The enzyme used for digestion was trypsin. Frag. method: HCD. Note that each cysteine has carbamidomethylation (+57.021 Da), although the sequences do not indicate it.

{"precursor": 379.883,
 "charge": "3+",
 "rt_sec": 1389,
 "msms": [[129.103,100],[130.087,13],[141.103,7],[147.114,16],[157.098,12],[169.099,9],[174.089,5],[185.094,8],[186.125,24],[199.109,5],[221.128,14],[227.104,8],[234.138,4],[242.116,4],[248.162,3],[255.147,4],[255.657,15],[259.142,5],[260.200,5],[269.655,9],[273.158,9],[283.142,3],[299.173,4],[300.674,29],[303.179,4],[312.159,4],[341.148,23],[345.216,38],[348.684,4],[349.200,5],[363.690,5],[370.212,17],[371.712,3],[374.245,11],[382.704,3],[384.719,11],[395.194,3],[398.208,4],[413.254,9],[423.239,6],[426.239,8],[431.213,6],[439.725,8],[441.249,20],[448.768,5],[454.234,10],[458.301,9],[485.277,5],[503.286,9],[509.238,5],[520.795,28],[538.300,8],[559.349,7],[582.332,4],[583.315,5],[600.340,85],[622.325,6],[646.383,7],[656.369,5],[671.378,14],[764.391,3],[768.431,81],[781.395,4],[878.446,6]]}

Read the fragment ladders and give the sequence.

Charge 3+ and m/z 379.883 put the neutral mass of the precursor at 1136.627 Da.

y ions, from the C-terminus, starting at water plus a proton (19.018):
y1 147.114: +128.096 = K
y2 260.200: +113.086 = L/I
y3 374.245: +114.045 = N
y4 503.286: +129.041 = E
y5 600.340: +97.054 = P
y6 671.378: +71.038 = A
y7 768.431: +97.053 = P
MH+ - last y ion: 369.20 = a gap that this step does not resolve

b series | from N-terminus | start H+ (1.007):
b2 185.094: +184.087 = a gap, perhaps P + S
b3 242.116: +57.022 = G
b4 370.212: +128.096 = K
b6 538.300: +168.088 = a gap, perhaps A + P
b 878.446: +340.146 = a gap that this step does not resolve
From the last b ion up to MH+ less water: 241.18 = a gap, perhaps K + L/I

Result: [184.087 Da]GKPAPENLK, incomplete where a mass is shown. Mass does not tell L from I, so L stands for either.

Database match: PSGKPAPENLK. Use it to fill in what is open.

Gap 184.087 -> PS (184.085)
Peptide mass: 1136.619 Da (calculated).

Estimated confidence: almost certain
Ions assigned: 129.103 y1-H2O, 130.087 y1-NH3, 141.103 PA-CO internal, 147.114 y1, 157.098 a2, 169.099 PA internal, 185.094 b2, 186.125 GK internal, 199.109 PE-CO internal, 227.104 PE internal, 234.138 b5(2+), 242.116 b3, 255.147 SGK-H2O internal, 260.200 y2, 269.655 b6(2+), 273.158 SGK internal, 300.674 y5(2+), 341.148 PEN internal, 370.212 b4, 374.245 y3, 382.704 b8(2+), 384.719 y7(2+), 395.194 PAPE internal, 431.213 b9-NH3(2+), 439.725 b9(2+), 448.768 y8(2+), 454.234 PENL internal, 485.277 y4-H2O, 503.286 y4, 509.238 PAPEN internal, 520.795 y10(2+), 538.300 b6, 582.332 y5-H2O, 583.315 y5-NH3, 600.340 y5, 622.325 PAPENL internal, 671.378 y6, 768.431 y7, 878.446 b9